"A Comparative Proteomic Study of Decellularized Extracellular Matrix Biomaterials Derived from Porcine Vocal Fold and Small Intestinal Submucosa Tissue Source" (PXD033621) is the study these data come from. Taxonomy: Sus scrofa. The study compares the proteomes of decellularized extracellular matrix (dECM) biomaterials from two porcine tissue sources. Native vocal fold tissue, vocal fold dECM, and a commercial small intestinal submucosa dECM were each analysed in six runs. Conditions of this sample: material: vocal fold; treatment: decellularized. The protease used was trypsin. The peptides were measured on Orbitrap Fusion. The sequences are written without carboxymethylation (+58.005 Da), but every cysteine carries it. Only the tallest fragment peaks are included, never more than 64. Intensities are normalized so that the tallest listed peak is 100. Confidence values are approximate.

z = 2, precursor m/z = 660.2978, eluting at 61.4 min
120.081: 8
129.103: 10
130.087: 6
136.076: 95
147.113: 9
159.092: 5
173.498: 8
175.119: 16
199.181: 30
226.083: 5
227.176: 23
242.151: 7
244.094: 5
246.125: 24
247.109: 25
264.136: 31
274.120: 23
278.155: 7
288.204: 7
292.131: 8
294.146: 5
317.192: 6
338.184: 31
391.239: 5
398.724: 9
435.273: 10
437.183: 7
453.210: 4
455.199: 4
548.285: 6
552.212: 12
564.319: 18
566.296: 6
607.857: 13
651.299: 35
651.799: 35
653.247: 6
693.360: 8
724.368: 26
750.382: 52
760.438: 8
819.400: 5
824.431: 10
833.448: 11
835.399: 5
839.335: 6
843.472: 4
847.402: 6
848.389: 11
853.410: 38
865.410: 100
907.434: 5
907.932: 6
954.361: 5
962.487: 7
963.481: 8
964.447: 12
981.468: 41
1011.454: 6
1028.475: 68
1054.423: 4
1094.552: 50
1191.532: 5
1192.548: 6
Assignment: QYYN[Deamidated]GEEFLR [99%]
Modified residues: deamidation on N4
Chemical formula: C60H82N14O20
Mass error: -1.5 ppm
Matched intensity: 53%
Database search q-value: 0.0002
Neutral mass: 1318.581 Da
Order not fixed by the main ion series: none
Annotation:
120.081 → imm. F
136.076 → imm. Y
175.119 → y1
264.136 → a2
274.120 → b2-H2O
288.204 → y2
292.131 → b2
435.273 → y3
437.183 → b3-H2O
455.199 → b3
552.212 → b4-H2O
564.319 → y4
651.299 → p-H2O(2+)
651.799 → p-H2O(2+) 13C
693.360 → y5
750.382 → y6
847.402 → y7-H2O
848.389 → y7-NH3
865.410 → y7
1011.454 → y8-NH3
1028.475 → y8
1191.532 → y9